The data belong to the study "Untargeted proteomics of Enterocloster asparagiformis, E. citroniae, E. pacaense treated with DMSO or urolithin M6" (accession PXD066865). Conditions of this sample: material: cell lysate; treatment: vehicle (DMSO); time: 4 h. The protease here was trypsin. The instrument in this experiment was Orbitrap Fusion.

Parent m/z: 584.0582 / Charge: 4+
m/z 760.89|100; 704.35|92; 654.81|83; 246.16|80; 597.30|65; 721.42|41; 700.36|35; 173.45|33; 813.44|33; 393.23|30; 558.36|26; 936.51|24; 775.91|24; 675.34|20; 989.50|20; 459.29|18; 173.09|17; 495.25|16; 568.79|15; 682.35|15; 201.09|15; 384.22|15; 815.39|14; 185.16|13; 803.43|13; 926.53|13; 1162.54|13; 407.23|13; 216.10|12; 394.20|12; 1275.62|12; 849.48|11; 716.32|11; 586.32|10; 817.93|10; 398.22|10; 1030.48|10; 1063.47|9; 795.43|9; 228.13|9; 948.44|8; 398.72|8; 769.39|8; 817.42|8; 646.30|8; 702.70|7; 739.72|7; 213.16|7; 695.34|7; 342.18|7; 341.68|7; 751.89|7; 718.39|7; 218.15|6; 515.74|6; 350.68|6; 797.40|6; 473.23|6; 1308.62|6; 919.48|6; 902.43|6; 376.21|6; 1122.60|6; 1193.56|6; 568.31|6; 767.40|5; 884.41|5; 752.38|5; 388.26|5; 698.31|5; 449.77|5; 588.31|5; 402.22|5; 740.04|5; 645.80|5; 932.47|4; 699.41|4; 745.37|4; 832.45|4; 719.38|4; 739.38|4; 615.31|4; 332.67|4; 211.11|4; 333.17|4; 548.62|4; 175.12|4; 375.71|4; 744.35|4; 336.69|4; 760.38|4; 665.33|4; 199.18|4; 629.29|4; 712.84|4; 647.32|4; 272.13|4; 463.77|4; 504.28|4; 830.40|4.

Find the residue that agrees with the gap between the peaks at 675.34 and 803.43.
Observed difference: 128.09. Matching residue: lysine (K). Residue mass: 128.09.

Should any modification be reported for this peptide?
The answer is no.

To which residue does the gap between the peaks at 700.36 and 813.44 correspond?
The difference is 113.08, which corresponds to leucine or isoleucine (L/I), residue mass 113.08.

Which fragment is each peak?
| m/z | ion |
|---|---|
| 175.12 | y1 +R |
| 246.16 | y2 +A |
| 588.31 | y5 +NID |
| 675.34 | y6 +S |
| 803.43 | y7 +K |
| 402.22 | y7²⁺ |
| 932.47 | y8 +E |
| 989.50 | y9 +G |
| 495.25 | y9²⁺ |
| 568.79 | y10²⁺ +F |
| 597.30 | y11²⁺ +G |
| 1308.62 | y12 +D |
| 654.81 | y12²⁺ |
| 704.35 | y13²⁺ +V |
| 760.89 | y14²⁺ +I |
| 817.42 | y15²⁺ +I |
| 702.70 | y19³⁺ |
| 228.13 | b2 +VQ |
| 700.36 | b6 |
| 350.68 | b6²⁺ |
| 813.44 | b7 +I |
| 407.23 | b7²⁺ |
| 926.53 | b8 +I |
| 463.77 | b8²⁺ |
| 645.80 | y12-H2O²⁺ |
| 646.30 | y12-NH3²⁺ |
| 695.34 | y13-H2O²⁺ |
| 751.89 | y14-H2O²⁺ |
| 752.38 | y14-NH3²⁺ |
| 211.11 | b2-NH3 |
| 682.35 | b6-H2O |
| 341.68 | b6-H2O²⁺ |
| 342.18 | b6-NH3²⁺ |
| 795.43 | b7-H2O |
| 398.22 | b7-H2O²⁺ |
| 398.72 | b7-NH3²⁺ |
| 1122.60 | b10-H2O |
| 185.16 | int. IV-CO |
| 213.16 | int. IV |
| 216.10 | int. NT |
| 272.13 | int. VDG |
| 473.23 | int. KENT |
| 817.93 | y15²⁺ isotope |

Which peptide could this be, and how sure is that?
VQKENTIIVDGFGEKSNIDAR
ID confidence: near certain, 99%
Probable co-eluting peptide: AEDGKQSVSQYVAAVAK (3+), giving b2 201.09, y2 218.15, y4 388.26, y5 459.29, y6 558.36, b6 629.29, b7 716.32, y7 721.42, b8 815.39, y8 849.48, y9 936.51, b10 1030.48